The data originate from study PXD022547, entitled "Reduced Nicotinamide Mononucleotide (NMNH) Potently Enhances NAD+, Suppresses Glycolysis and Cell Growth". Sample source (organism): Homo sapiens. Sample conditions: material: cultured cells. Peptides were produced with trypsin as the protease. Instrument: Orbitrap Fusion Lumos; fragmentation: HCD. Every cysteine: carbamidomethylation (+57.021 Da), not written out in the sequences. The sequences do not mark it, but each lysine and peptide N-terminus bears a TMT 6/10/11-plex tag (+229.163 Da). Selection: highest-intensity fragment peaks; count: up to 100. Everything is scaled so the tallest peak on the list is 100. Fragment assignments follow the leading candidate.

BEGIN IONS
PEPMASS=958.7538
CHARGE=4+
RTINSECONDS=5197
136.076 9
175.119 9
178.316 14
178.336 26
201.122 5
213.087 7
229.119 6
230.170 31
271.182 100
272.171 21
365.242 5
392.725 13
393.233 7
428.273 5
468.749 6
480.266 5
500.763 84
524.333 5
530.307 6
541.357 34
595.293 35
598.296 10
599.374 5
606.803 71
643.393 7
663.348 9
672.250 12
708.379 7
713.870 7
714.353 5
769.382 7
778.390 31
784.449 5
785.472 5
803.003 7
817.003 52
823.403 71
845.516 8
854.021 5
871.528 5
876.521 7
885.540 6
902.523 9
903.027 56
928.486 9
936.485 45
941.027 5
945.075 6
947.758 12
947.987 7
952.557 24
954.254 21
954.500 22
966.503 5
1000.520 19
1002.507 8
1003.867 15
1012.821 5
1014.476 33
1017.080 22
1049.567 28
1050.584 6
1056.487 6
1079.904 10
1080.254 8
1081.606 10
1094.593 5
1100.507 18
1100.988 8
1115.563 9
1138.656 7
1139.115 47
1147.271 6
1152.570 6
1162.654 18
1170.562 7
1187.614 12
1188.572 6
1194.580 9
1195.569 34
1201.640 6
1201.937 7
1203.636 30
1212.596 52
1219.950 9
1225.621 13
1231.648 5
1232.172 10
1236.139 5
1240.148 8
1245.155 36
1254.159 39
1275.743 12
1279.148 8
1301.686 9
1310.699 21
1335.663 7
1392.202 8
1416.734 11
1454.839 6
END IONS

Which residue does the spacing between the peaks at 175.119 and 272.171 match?
The match is proline (P): gap 97.052, residue mass 97.053.

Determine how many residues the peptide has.
Peptide length = 29 residues.

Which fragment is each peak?
175.119 → y1 +R
272.171 → y2 +P
428.273 → y3 +R
541.357 → y4 +I
271.182 → y4++
784.449 → y6 +QD
392.725 → y6++
1000.520 → y8 +SE
500.763 → y8++
1212.596 → y10 +PD
606.803 → y10++
663.348 → y11++ +I
713.870 → y12++ +T
778.390 → y13++ +E
1014.476 → y17++
1100.507 → y19++ +GD
1279.148 → y20++ +K
1335.663 → y21++ +L
1392.202 → y22++ +L
928.486 → y22+++
1003.867 → y24+++ +II
1079.904 → y26+++ +ID
1147.271 → y28+++ +SD
393.233 → b1 +Y
480.266 → b2 +S
595.293 → b3 +D
708.379 → b4 +I
823.403 → b5 +D
936.485 → b6 +I
1049.567 → b7 +I
1162.654 → b8 +L
1275.743 → b9 +L
817.003 → b10++ +K
845.516 → b11++ +G
903.027 → b12++ +D
952.557 → b13++ +V
1017.080 → b14++ +E
1081.606 → b15++ +E
1139.115 → b16++ +D
1203.636 → b17++ +E
1254.159 → b18++ +T
1310.699 → b19++ +I
1416.734 → b21++ +PD
1187.614 → b27+++
1219.950 → b28+++ +P
524.333 → y4-NH3
1194.580 → y10-H2O
1195.569 → y10-NH3
598.296 → y10-NH3++
769.382 → y13-H2O++
1245.155 → b18-H2O++
1301.686 → b19-H2O++
365.242 → a1
954.254 → precursor-H2O++++
954.500 → precursor-NH3++++
201.122 → internal-DI-CO
213.087 → internal-PD
229.119 → internal-DI
672.250 → internal-PDSEQD
136.076 → imm Y
230.170 → cleaved tag

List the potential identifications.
{"YSDIDIILLKGDVEEDETIPDSEQDIRPR": "99%"}

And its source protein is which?
Transportin-1 (TNPO1, Q92973), residues 318 to 346.